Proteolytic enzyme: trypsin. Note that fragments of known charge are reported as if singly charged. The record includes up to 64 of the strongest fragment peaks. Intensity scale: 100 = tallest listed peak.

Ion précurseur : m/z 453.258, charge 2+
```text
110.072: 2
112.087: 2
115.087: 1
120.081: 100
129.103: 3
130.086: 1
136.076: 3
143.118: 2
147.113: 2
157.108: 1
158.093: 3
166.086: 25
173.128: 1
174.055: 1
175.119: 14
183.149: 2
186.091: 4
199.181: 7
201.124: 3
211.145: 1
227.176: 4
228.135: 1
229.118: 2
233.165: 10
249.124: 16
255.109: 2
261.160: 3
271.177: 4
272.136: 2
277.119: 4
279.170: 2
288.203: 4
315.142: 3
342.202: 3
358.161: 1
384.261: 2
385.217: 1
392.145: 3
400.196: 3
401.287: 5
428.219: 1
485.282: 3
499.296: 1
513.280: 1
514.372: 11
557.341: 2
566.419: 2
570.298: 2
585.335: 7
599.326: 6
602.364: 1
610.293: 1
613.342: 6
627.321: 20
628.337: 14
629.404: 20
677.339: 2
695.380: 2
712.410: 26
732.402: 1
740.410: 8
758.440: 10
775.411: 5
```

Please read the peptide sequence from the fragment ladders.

The neutral mass of the precursor (m/z 453.258, 2+) is 904.501 Da.

y series read C-terminus first; origin at water plus a proton (19.018):
y1 175.119: +156.101 = R
y2 288.203: +113.084 = L/I
y3 401.287: +113.084 = L/I
y4 514.372: +113.085 = L/I
y5 629.404: +115.032 = D
y6 758.440: +129.036 = E
The last y ion falls 147.07 short of MH+, which corresponds to F

From the N-terminus, the b series, with one proton (1.007) as its origin:
b2 277.119: +276.112 = a gap (could be E + F, in either order)
b3 392.145: +115.026 = D

The spectrum is assigned to FEDILLR, calculated mass 904.502 Da. Caveat: nothing in these steps tells L from I.

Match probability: 0.99
What each peak is: 112.09 imm R-NH3 | 120.08 imm F | 157.11 y1-H2O | 158.09 y1-NH3 | 175.12 y1 | 199.18 int(IL-CO) | 201.12 int(DI-CO) | 227.18 int(IL) | 229.12 int(DI) | 249.12 a2 | 271.18 y2-NH3 | 277.12 b2 | 288.20 y2 | 342.20 int(DIL) | 358.16 int(EDI) | 384.26 y3-NH3 | 392.15 b3 | 401.29 y3 | 514.37 y4 | 629.40 y5 | 758.44 y6